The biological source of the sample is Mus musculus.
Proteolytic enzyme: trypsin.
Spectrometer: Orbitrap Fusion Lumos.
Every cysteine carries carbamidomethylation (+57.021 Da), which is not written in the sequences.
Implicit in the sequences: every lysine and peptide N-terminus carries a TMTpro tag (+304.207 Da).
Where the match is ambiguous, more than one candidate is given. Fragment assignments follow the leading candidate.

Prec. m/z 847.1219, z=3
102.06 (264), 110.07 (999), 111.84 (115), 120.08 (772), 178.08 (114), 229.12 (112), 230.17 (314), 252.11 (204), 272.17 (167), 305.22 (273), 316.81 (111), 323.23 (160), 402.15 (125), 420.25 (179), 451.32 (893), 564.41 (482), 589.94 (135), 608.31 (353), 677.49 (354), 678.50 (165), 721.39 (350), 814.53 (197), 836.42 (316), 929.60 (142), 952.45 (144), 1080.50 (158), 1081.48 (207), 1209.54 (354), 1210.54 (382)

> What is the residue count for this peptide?
Number of residues: 17.

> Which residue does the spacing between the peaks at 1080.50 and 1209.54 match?
The two peaks differ by 129.04; this matches glutamate (E), residue mass 129.04.

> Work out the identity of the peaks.
102.06 immonium E; 110.07 immonium H; 120.08 immonium F; 229.12 int. LD; 252.11 int. NH; 305.22 whole tag; 420.25 b1+; 451.32 y1+; 564.41 y2+; 608.31 b3+; 677.49 y3+; 721.39 b4+; 836.42 b5+; 1080.50 b7+; 1209.54 b8+; 1210.54 b8+ iso1

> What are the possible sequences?
DGMLDDEEFALANHLIK
Posterior probability: 99%

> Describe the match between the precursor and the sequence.
Taking 847.1168 as the calculated m/z, the error equals +6.0 ppm.

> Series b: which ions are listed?
b1, b3, b4, b5, b7 and b8.